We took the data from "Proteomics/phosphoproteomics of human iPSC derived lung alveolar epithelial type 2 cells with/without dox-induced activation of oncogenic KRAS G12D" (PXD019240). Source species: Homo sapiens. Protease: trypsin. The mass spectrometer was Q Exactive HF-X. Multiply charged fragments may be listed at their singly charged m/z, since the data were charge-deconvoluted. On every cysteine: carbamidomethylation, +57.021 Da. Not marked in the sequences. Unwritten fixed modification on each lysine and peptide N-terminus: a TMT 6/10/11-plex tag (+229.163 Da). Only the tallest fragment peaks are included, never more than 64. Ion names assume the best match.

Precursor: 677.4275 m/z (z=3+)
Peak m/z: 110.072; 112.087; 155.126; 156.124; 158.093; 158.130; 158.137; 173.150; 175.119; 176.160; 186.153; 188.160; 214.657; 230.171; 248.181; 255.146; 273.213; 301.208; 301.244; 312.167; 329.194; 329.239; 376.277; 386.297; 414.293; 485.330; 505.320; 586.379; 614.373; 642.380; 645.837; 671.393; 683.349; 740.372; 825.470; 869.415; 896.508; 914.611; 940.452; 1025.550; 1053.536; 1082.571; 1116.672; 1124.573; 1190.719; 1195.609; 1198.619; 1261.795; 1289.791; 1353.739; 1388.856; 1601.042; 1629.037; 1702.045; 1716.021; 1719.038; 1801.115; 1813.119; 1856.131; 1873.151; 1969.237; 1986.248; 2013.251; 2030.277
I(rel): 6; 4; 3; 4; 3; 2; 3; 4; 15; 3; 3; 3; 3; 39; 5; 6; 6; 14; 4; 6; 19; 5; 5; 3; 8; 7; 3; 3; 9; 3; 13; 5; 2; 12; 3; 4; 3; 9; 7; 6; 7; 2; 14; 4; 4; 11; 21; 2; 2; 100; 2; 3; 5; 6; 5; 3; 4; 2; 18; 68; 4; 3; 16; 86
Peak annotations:
175.119  y1 +R
1116.672  y7
1702.045  y10 +IKD
329.239  b1 +V
914.611  b4 +IKD
1629.037  b8
158.093  y1-NH3
301.244  a1
1601.042  a8
2030.277  prec
112.087  imm(R-NH3)
230.171  cleaved tag
Best candidate: VIKDKQTQLNR
Match probability: 0.90
Modifications: only the fixed ones | Chemical formula: C81[13C]12H163N22[15N]3O24 | Precursor mass error: -0.5 ppm | Bond coverage: 4 of 10 | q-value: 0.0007 | From protein: RNA-binding protein 10 (RBM10, P98175) | Protein positions: 333-343 | Species: Homo sapiens | Precursor neutral mass: 2029.261 Da | Residues the ladder does not order: I2-D4, K5-Q8, L9-N10